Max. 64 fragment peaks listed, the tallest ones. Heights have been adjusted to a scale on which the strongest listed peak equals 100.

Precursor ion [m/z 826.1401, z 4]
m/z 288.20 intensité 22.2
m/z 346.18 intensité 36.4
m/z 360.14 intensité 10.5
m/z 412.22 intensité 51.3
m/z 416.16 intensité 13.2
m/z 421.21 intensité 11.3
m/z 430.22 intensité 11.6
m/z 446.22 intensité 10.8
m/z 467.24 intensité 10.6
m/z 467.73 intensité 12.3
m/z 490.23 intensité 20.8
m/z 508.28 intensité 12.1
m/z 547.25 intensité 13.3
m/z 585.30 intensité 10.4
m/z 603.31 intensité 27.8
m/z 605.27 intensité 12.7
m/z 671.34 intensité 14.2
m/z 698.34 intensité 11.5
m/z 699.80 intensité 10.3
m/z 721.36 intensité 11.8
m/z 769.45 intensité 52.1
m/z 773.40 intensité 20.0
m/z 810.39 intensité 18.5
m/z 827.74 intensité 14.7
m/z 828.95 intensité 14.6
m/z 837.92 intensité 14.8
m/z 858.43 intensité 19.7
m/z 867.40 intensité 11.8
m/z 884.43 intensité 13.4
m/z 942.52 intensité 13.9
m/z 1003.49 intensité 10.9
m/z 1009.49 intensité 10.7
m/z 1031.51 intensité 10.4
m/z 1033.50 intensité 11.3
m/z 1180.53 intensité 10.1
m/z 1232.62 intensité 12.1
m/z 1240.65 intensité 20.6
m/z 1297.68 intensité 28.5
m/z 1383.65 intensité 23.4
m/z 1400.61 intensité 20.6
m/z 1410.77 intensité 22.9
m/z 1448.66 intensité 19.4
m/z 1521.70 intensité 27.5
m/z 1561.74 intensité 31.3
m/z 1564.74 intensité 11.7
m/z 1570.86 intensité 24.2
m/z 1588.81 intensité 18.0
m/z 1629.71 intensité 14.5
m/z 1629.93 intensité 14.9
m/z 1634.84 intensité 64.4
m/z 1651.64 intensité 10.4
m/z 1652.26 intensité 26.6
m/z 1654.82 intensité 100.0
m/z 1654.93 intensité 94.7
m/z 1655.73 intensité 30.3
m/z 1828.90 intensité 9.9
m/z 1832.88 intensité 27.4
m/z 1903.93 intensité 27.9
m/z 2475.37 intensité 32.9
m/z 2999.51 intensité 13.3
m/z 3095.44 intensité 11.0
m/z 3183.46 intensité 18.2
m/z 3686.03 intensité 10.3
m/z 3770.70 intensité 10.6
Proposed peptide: GRPGWHIEC(cam)SAM(ox)AGTLLGASM(ox)DIHGGGFDLR
Certainty: strong
Molecular formula: C140H217N43O44S3
Calculated mass: 3300.5227 Da
Mass error: +2.6 ppm
Bonds covered: 12 of 30
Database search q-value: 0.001
From protein: Cysteine--tRNA ligase, cytoplasmic (Cars1, Q9ER72)
Residues: 423-453
Taxon: Mus musculus
Measured neutral mass: 3300.531 Da
Annotated peaks: 288.20 y(2); 721.36 y(7); 858.43 y(8); 1448.66 y(14); 1561.74 y(15); 837.92 y(16)++; 1832.88 y(18); 1903.93 y(19); 346.18 b(6)++; 467.24 b(8)++; 547.25 b(9)++; 1180.53 b(10); 699.80 b(12)++; 421.21 y(8)-NH3++

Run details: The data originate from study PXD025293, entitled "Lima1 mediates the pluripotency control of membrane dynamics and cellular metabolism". Organism: Mus musculus. Sample details: treatment: proximity-dependent biotinylation of Lima1 interactors; extract: anti-biotin antibody enrichment of biotinylated peptides. Protease: trypsin. Acquired on timsTOF Pro. Multiply charged fragments may be listed at their singly charged m/z, since the data were charge-deconvoluted.